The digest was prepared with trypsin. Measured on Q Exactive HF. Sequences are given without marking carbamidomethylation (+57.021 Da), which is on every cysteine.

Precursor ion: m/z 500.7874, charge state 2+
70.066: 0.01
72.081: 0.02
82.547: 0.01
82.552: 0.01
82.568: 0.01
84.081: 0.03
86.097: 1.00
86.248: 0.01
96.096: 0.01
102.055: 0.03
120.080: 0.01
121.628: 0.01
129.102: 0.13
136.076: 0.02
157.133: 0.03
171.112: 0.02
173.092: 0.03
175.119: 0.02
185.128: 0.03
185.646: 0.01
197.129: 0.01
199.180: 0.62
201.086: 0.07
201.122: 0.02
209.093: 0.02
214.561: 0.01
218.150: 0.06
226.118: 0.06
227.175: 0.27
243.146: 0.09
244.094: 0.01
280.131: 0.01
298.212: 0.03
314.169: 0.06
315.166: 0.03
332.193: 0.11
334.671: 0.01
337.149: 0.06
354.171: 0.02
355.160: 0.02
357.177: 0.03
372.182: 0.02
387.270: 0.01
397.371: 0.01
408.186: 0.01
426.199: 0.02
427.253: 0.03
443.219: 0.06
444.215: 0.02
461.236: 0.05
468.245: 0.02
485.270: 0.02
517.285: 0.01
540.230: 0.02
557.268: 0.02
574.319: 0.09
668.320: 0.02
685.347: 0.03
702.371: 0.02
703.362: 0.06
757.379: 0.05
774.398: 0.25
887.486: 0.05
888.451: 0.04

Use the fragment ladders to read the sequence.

The precursor ion (m/z 500.7874, charge 2+) has a neutral mass of 999.560 Da.

y ions in order from the C-terminus, measured from water plus a proton (19.018):
y2 218.150: +199.132 = possibly A + K
y3 332.193: +114.043 = N
y4 461.236: +129.043 = E
y5 574.319: +113.083 = L/I
y6 703.362: +129.043 = E
y7 774.398: +71.036 = A
y8 887.486: +113.088 = L/I
MH+ - last y ion: 113.08 = L/I

From a start of one proton (1.007), the b ions read from the N-terminal end:
b2 227.175: +226.168 = maybe L/I + L/I
b3 298.212: +71.037 = A
b4 427.253: +129.041 = E

What the steps support is LLAELEN<gap 199.132>; they leave the rest open. Read L as L or I.

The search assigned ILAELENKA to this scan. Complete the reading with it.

KA weighs 199.132, for the gap of 199.132.
Whole peptide: calculated 999.560 Da, measured 999.560.

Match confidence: 99%
Peak assignments: 84.081: Imm-K-NH3, 86.097: Imm-L/I, 102.055: Imm-E, 157.133: int LA-CO, 173.092: int AE-CO, 185.128: int LA, 199.180: a2, 201.086: int AE, 201.122: y2-NH3, 218.150: y2, 227.175: b2, 243.146: int NK, 244.094: int EN, 298.212: b3, 314.169: int LAE, 315.166: y3-NH3, 332.193: y3, 357.177: int LEN, 427.253: b4, 461.236: y4, 485.270: int LENK, 574.319: y5, 685.347: y6-H2O, 703.362: y6, 757.379: y7-NH3, 774.398: y7, 887.486: y8